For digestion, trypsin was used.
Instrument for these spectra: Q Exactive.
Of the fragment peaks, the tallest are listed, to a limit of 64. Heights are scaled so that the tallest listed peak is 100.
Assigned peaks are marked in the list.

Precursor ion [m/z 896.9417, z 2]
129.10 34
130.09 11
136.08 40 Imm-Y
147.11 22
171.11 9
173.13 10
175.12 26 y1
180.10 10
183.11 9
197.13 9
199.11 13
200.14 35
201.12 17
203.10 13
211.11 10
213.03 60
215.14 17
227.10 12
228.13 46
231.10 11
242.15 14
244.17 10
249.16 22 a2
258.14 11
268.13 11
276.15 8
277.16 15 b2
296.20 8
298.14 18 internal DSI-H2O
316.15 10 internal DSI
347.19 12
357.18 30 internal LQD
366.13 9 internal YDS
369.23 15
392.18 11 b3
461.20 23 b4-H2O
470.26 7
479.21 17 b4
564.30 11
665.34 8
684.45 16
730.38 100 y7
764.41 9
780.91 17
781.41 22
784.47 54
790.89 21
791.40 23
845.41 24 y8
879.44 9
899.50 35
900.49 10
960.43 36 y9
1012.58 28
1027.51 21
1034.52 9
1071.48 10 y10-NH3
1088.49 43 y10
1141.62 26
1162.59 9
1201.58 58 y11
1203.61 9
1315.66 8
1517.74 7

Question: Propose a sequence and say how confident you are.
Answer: LYDSILQDDPTNTAAR 0.99

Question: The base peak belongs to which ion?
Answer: The peak at m/z 730.38 is y7: the last 7 residues (PTNTAAR), charge 1+.

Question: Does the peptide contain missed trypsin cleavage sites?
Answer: No, none.